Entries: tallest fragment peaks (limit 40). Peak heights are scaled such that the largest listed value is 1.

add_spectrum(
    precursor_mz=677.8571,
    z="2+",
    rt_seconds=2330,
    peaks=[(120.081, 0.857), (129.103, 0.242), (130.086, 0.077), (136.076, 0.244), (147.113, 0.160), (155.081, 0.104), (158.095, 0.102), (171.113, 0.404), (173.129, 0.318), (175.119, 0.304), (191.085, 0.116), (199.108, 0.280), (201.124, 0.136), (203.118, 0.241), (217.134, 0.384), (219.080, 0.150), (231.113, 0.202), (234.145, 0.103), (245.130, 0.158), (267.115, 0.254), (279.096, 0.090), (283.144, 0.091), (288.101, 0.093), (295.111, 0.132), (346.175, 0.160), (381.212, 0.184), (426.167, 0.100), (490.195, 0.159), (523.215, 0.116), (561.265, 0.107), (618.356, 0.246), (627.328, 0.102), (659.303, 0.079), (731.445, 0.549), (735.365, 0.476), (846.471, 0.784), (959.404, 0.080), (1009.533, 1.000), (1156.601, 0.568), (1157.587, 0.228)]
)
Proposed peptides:
1. TPFYDISEVKR | 99%
Precursor error: +5.0 ppm | Intensity explained: 68% | Observed mass: 1353.700 Da | Residues whose order the peaks leave open: S7-K10
Fragment ions: 120.081 (immonium F) | 136.076 (immonium Y) | 158.095 (y1-NH3) | 171.113 (a2) | 173.129 (IS-CO internal) | 175.119 (y1) | 199.108 (b2) | 201.124 (IS internal) | 217.134 (PF-CO internal) | 245.130 (PF internal) | 279.096 (YD internal) | 346.175 (b3) | 426.167 (FYD internal) | 523.215 (PFYD internal) | 618.356 (y5) | 627.328 (y10^2+) | 731.445 (y6) | 846.471 (y7) | 1009.533 (y8) | 1156.601 (y9)

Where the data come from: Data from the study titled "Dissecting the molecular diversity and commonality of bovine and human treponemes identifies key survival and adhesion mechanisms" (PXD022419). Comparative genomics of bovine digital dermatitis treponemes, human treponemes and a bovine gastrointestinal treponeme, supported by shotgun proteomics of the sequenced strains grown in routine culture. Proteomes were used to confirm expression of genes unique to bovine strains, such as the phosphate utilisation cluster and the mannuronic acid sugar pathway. The sample: organism: Treponema pedis; material: cell pellet. Peptides were produced with trypsin as the protease. These spectra were measured on Q Exactive.